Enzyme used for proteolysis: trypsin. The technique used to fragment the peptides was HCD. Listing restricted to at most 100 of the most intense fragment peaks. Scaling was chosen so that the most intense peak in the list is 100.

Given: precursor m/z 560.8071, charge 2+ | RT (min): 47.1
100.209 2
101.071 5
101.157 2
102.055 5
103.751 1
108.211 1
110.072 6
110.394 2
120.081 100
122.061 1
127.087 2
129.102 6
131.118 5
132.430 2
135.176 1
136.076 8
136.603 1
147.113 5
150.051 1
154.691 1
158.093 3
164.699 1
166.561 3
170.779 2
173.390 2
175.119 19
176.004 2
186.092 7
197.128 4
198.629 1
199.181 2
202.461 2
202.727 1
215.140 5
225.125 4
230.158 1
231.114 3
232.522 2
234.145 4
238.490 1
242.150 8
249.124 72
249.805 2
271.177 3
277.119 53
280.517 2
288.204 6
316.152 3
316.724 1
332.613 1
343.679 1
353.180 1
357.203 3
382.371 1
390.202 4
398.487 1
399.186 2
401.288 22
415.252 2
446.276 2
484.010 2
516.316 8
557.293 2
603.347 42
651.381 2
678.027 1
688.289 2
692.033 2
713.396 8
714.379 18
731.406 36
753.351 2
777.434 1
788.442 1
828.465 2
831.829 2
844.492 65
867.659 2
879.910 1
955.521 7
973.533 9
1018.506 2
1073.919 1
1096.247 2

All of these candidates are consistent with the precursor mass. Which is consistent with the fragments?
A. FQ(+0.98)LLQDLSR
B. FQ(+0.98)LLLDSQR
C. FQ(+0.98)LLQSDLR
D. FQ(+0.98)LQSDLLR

Answer: D
Matched ions (b and y): 6 for A, 6 for B, 7 for C and 10 for D.

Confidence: secure, 99%
Peaks accounted for:
- imm(Q), 101.071
- imm(F), 120.081
- y1-NH3, 158.093
- y1, 175.119
- internal-LQ, 242.150
- a2, 249.124
- y2-NH3, 271.177
- b2, 277.119
- y2, 288.204
- internal-SDL, 316.152
- y6-H2O 2+, 357.203
- b3, 390.202
- y3, 401.288
- y4, 516.316
- y5, 603.347
- y6-H2O, 713.396
- y6-NH3, 714.379
- y6, 731.406
- y7, 844.492
- y8-H2O, 955.521
- y8, 973.533